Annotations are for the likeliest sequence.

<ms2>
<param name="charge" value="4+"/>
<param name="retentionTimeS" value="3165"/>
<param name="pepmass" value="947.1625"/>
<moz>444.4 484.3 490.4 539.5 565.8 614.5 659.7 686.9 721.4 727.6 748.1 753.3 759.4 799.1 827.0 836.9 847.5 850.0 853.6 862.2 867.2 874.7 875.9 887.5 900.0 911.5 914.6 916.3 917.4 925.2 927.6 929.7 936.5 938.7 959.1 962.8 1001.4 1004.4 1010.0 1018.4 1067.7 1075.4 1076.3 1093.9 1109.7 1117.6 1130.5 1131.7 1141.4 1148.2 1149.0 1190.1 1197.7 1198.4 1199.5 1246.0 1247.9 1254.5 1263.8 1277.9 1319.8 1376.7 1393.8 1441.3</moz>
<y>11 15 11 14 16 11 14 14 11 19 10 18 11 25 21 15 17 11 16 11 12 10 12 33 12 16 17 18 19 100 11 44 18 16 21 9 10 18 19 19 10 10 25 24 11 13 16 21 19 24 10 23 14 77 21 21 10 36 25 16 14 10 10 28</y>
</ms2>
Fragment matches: 1198.4 y20++; 827.0 b14++; 1018.4 y8; 1141.4 y19++; 753.3 b13++; 1130.5 b10; 565.8 b10++; 759.4 b7; 1067.7 y18++
Shortlist: {"KTGDEEVNQEFIN(+0.98)M(+15.99)NESDAHAFDEEWQSEVLK": "25%", "KTGDEEVNQEFIN(+0.98)MNESDAHAFDEEW(+15.99)QSEVLK": "20%", "KTGDEEVNQEFINM(+15.99)NESDAHAFDEEWQSEVLK via the M+1 peak": "15%", "KTGDEEVNQEFINM(+15.99)N(+0.98)ESDAHAFDEEWQSEVLK": "10%", "anything else": "30%"}
Neutral mass: 3784.621 Da

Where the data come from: This sample is of Homo sapiens origin. Proteolysis: trypsin. Fragmentation: CID; instrument: LTQ Orbitrap Velos. Fragment masses are of low resolution, good to about 0.5 m/z.